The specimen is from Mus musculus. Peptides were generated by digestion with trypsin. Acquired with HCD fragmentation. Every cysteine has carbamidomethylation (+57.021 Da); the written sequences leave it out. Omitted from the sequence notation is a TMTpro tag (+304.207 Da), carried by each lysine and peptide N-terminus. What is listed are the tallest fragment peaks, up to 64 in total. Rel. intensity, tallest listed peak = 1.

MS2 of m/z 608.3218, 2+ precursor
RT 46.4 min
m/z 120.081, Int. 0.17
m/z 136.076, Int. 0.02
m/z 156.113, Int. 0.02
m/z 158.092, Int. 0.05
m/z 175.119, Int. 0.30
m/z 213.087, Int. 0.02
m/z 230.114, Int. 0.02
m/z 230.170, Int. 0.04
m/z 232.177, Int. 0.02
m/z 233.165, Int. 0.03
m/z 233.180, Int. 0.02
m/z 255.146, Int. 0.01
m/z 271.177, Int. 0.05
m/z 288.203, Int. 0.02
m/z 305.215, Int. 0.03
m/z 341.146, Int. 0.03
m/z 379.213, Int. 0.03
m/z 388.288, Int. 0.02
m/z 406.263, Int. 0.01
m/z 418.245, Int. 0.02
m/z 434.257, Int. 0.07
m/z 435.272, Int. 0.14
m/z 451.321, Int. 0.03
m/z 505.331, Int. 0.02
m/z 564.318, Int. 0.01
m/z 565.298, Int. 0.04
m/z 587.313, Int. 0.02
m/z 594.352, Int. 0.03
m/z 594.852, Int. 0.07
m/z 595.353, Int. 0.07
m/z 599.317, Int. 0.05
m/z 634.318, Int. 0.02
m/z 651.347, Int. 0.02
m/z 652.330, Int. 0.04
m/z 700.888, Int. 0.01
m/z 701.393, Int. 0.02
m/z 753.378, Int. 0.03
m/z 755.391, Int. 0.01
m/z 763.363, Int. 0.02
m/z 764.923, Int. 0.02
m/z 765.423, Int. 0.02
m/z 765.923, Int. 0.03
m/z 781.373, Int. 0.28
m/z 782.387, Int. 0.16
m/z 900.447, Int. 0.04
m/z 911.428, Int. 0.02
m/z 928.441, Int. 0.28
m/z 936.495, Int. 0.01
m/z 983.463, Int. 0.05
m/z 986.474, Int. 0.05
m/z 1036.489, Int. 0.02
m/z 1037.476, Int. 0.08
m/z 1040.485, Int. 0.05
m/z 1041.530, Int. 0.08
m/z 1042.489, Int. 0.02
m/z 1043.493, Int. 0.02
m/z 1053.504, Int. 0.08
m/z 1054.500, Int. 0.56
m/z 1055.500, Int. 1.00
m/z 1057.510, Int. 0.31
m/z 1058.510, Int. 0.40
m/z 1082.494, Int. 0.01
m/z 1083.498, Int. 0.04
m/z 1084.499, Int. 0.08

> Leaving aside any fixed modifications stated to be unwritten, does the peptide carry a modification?
No modifications to list.

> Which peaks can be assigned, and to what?
175.119  y1
288.203  y2
435.272  y3
564.318  y4
651.347  y5
782.387  y6
434.257  b1
565.298  b2
652.330  b3
781.373  b4
928.441  b5
1041.530  b6
158.092  y1-NH3
271.177  y2-NH3
418.245  y3-NH3
634.318  b3-H2O
763.363  b4-H2O
406.263  a1
753.378  a4
900.447  a5
599.317  precursor-H2O 2+
120.081  imm F
305.215  intact tag

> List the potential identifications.
EMSEFIR
P(correct): 0.99

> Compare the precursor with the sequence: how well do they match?
The error is 0.0 ppm relative to the theoretical m/z of 608.3218.

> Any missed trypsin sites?
Zero missed sites.

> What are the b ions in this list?
b1, b2, b3, b4, b5 and b6.

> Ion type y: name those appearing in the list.
y1, y2, y3, y4, y5 and y6.